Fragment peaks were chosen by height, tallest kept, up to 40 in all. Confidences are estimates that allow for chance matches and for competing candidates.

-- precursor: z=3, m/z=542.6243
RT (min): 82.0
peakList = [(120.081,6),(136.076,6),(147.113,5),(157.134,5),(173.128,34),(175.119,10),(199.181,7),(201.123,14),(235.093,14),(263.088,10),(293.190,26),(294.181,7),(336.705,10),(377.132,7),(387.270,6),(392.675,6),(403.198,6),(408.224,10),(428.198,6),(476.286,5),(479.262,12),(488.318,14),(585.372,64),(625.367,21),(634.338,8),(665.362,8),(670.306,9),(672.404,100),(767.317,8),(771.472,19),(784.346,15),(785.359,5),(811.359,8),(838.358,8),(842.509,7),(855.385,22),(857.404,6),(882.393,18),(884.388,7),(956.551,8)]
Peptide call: LC[Methylthio]NPPVNAVSPTVIR, probability 99%
Modified residues: methylthio (MMTS) blocking on C2; Theoretical neutral mass: 1624.8429 Da; Precursor mass error: +5.0 ppm; Share of listed intensity explained: 80%; Backbone bonds with an ion: 10 of 14; From protein: Peroxisomal bifunctional enzyme (Ehhadh, P07896); Position in protein: 16-30; Taxon: Rattus norvegicus; Observed mass: 1624.851 Da; Stretches of unproven order: L1-C2, P4-V6, V13-I14
Explained peaks: internal TV-CO at 173.128 | y1 at 175.119 | internal TV at 201.123 | a2 at 235.093 | b2 at 263.088 | y5^2 at 293.190 | internal PPV at 294.181 | y6^2 at 336.705 | b3 at 377.132 | y3 at 387.270 | internal NPPV at 408.224 | internal PPVNA at 479.262 | y4 at 488.318 | y5 at 585.372 | y12^2 at 625.367 | b6 at 670.306 | y6 at 672.404 | b7-NH3 at 767.317 | y7 at 771.472 | b7 at 784.346 | b8-NH3 at 838.358 | y8 at 842.509 | b8 at 855.385 | y9 at 956.551

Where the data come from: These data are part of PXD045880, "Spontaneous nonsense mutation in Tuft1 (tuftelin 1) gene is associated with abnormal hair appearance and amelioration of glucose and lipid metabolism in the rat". Organism of origin: Rattus norvegicus. Sample details: strain: BXH6 recombinant inbred; material: liver; genotype: Tuft1 nonsense mutant. Cleaved with trypsin. Fragment spectra were generated by HCD and measured on Orbitrap Exploris 480.